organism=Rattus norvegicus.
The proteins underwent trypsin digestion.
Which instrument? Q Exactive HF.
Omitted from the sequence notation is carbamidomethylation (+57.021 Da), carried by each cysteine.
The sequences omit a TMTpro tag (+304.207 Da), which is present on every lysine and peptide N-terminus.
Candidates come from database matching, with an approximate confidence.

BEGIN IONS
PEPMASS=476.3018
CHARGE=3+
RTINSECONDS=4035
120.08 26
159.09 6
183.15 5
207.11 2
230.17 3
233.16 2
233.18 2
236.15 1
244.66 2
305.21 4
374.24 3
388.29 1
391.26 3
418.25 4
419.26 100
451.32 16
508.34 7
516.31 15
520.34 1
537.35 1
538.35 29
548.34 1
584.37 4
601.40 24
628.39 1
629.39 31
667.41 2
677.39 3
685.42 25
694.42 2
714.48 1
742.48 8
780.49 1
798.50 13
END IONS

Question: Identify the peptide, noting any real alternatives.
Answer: NPIIFSK
Confidence in the match: 0.99
Could also be: -

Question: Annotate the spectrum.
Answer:
y1	451.32
y2	538.35
y3	685.42
y4	798.50
b1	419.26
b2	516.31
b3	629.39
b4	742.48
y2-H2O	520.34
y3-H2O	667.41
y4-H2O	780.49
a1	391.26
a3	601.40
a4	714.48
int. IIF	374.24
imm. F	120.08
whole tag	305.21

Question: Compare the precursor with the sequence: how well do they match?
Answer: The theoretical m/z is 476.3020, which gives an error of -0.4 ppm.

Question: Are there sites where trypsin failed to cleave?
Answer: The peptide contains none.

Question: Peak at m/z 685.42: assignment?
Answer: m/z 685.42 represents y3, namely the last 3 residues (FSK), charge 1+.